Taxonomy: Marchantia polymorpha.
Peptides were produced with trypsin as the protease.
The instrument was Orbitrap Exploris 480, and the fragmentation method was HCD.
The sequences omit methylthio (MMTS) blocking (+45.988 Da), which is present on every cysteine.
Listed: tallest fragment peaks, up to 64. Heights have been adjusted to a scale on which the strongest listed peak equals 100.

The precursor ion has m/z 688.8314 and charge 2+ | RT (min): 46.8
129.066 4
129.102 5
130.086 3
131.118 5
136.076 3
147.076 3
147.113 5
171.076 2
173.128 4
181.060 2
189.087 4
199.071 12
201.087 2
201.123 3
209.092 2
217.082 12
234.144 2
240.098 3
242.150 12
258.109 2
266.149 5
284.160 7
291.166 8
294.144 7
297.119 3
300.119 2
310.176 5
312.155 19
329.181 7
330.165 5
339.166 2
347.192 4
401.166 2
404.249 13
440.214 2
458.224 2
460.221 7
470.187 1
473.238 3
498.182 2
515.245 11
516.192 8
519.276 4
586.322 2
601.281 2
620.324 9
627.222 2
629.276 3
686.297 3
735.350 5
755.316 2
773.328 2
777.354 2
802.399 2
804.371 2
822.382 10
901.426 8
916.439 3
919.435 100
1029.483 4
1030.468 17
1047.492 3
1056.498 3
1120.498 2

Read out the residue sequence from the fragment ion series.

Neutral mass 1375.648 Da (precursor m/z 688.8314, 2+).

Reading from the C-terminal end, the y series starts at water plus a proton (19.018):
y1 147.113: +128.095 = K
y2 234.144: +87.031 = S
y3 291.166: +57.022 = G
y4 404.249: +113.083 = L/I
y5 519.276: +115.027 = D
y6 620.324: +101.048 = T
y7 735.350: +115.026 = D
y8 822.382: +87.032 = S
y9 919.435: +97.053 = P
y10 1047.492: +128.057 = Q
How far from the last y ion to MH+? 329.16 = a gap that this step does not resolve

Here is the b series, read from the N-terminus and starting from a proton (1.007):
b2 217.082: +216.075 = possibly D + T, or E + S (order not shown)
b3 330.165: +113.083 = L/I
b4 458.224: +128.059 = Q

The steps fix (216.075 Da)LQPSDTDLGSK, where a mass stands for residues that they leave open. Read L as L or I.

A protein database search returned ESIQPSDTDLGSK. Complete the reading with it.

ES weighs 216.075, for the gap of 216.075.
Peptide mass: 1375.647 Da (calculated).

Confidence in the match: 99%
Matched peaks:
| m/z | ion |
|---|---|
| 919.435 | y9 |
| 312.155 | b3-H2O |
| 1030.468 | y10-NH3 |
| 404.249 | y4 |
| 217.082 | b2 |
| 242.150 | internal IQ |
| 199.071 | b2-H2O |
| 515.245 | y10-H2O(2+) |
| 822.382 | y8 |
| 620.324 | y6 |
| 291.166 | y3 |
| 901.426 | y9-H2O |
| 516.192 | internal PSDTD |
| 460.221 | y9(2+) |
| 329.181 | internal SIQ |
| 330.165 | b3 |
| 147.113 | y1 |
| 129.102 | y1-H2O |
| 735.350 | y7 |
| 173.128 | internal SI-CO |
| 1029.483 | y10-H2O |
| 519.276 | y5 |
| 189.087 | a2 |
| 629.276 | internal PSDTDL |
| 1047.492 | y10 |
| 130.086 | y1-NH3 |
| 201.123 | internal SI |
| 804.371 | y8-H2O |
| 234.144 | y2 |
| 401.166 | internal PSDT |
| 458.224 | b4 |
| 440.214 | b4-H2O |
| 300.119 | internal PSD |